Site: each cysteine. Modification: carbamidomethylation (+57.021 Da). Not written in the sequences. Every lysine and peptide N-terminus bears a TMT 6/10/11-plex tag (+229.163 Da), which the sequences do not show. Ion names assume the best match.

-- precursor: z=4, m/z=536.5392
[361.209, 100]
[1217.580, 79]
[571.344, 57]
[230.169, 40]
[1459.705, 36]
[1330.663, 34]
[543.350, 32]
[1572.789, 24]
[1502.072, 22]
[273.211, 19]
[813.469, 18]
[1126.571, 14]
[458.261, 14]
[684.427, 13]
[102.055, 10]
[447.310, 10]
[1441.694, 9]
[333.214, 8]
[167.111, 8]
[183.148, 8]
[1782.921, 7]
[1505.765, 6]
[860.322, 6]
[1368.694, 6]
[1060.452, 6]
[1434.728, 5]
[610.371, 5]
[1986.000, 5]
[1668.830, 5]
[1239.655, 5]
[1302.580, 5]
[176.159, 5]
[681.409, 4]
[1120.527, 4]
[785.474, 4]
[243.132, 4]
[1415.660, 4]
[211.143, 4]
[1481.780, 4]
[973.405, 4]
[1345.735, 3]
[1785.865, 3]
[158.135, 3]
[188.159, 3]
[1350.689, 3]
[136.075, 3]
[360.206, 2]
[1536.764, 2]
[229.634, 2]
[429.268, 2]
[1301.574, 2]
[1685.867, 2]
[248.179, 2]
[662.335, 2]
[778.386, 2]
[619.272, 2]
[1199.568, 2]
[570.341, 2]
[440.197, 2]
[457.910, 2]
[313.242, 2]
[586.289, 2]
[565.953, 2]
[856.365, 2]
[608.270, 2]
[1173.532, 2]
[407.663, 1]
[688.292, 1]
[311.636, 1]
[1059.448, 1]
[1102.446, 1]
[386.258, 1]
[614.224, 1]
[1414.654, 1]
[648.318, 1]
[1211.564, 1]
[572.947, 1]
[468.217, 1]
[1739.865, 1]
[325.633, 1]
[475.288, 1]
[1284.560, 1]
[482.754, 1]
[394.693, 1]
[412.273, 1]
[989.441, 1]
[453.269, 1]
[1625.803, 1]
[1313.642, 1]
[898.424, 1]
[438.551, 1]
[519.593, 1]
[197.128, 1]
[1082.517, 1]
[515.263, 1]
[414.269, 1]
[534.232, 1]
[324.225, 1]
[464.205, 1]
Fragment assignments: none made
Top hit: no reliable match
Measured neutral mass: 2142.128 Da

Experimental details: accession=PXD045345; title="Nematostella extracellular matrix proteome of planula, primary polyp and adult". organism=Nematostella vectensis. Recorded for this sample: material: decellularized mesoglea (extracellular matrix). The protease here was trypsin. Source instrument: Q Exactive.